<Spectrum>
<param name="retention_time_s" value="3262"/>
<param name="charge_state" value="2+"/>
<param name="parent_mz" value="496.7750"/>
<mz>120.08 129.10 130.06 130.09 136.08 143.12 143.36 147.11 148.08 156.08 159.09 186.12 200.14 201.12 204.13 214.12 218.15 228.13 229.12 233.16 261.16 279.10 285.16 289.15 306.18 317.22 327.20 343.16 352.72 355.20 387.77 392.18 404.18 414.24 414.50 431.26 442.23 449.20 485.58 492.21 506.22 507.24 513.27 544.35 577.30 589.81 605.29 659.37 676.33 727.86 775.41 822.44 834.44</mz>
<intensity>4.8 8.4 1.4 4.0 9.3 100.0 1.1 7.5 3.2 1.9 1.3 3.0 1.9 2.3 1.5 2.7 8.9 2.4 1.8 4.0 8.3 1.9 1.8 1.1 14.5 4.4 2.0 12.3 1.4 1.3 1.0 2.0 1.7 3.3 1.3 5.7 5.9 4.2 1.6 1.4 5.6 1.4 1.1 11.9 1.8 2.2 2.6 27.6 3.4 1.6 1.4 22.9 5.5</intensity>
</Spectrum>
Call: (+57.02)-LYDINVAK
Reliability: 90%
Calculated mass: 991.5338 Da; Cleavages seen: 7 of 7; Protein match: 60S ribosomal protein L23a (LOC113507000, A0A7E5WZK0); Order not fixed by the main ion series: none
Explained peaks:
129.10: y1-H2O
130.09: y1-NH3
136.08: immonium Y
143.12: a1
147.11: y1
186.12: internal-NV-CO
200.14: y2-H2O
201.12: y2-NH3
214.12: internal-NV
218.15: y2
228.13: internal-IN
229.12: internal-DI
279.10: internal-YD
285.16: internal-NVA
306.18: a2
317.22: y3
327.20: internal-INV
343.16: internal-DIN
392.18: internal-YDI
414.24: y4-NH3
431.26: y4
442.23: internal-DINV
449.20: b3
506.22: internal-YDIN
544.35: y5
659.37: y6
676.33: b5
822.44: y7

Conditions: Sample source (organism): Trichoplusia ni. Experimental condition: strain: High Five cells; material: purified recombinant human UBR4/KCMF1/CALM1 complex with copurified insect proteins; extract: HisTrap affinity and size-exclusion purification. Proteins were cut into peptides with trypsin. Mass spectrometer Orbitrap Exploris 480, fragmentation HCD.